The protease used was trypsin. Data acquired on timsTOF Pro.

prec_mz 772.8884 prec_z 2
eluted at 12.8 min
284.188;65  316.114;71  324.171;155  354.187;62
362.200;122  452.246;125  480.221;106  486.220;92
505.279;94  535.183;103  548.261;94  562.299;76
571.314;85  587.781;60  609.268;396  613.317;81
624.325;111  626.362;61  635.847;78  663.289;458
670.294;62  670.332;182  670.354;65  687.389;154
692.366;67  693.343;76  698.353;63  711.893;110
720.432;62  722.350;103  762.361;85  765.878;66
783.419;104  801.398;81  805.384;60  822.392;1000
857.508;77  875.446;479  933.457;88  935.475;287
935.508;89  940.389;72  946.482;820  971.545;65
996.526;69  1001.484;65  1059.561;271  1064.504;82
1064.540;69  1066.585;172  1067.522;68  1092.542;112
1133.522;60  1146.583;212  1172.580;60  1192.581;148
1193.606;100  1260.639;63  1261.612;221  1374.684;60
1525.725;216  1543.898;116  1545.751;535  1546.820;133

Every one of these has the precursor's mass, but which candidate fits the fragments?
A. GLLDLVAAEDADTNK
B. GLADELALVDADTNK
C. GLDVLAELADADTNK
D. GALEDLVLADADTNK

Candidate B, GLADELALVDADTNK.

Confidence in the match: 0.99
Fragment assignments: int. ADE (316.114), y3 (362.200), b5 (486.220), y5 (548.261), y6 (663.289), b7 (670.332), y7 (762.361), b8 (783.419), y8 (875.446), y9 (946.482), y10 (1059.561), y13 (1374.684)